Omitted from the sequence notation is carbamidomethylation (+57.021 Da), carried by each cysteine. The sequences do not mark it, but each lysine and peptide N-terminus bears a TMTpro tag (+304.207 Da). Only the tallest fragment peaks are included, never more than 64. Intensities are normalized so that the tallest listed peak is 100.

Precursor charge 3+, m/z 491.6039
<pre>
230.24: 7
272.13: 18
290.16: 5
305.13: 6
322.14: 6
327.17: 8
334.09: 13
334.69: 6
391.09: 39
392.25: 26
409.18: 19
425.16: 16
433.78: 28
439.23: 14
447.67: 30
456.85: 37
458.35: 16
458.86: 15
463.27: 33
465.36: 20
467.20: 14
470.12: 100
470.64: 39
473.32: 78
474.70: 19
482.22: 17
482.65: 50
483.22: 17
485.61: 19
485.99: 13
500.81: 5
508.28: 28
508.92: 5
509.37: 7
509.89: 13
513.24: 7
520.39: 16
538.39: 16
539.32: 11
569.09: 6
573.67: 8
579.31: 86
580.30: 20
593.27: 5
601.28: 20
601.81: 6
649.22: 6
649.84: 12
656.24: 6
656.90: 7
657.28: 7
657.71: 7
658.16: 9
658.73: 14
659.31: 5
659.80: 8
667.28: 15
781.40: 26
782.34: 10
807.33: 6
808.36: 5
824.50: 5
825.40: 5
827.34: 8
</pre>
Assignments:
ion	m/z
y2	272.13
y3	409.18
y4	508.28
y5	579.31
y5++	290.16
b3	520.39
b4	667.28
b5	781.40
b5++	391.09
b6++	447.67
b7++	483.22
b9++	601.28
b10++	649.84
p-H2O+++	485.61
y5 iso1	580.30
b5 iso1	782.34
Possible peptides: {"SGAM[+15.9949]NIAVHPR": 0.99}
PTMs: oxidation on M4
Elemental formula: C56[13C]7H106N18[15N]2O18S
Theoretical neutral mass: 1471.7890 Da
Mass error: +0.6 ppm
Explained intensity: 33%
Backbone bonds with an ion: 8 of 10
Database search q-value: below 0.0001
Protein's organism: Streptomyces formicae

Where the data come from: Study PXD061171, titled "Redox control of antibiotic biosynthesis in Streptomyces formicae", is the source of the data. The sample derives from Streptomyces formicae. The digest was prepared with trypsin. Spectra were acquired by CID fragmentation; the instrument was Orbitrap Eclipse. MS2 resolution: low (0.5 m/z tolerance).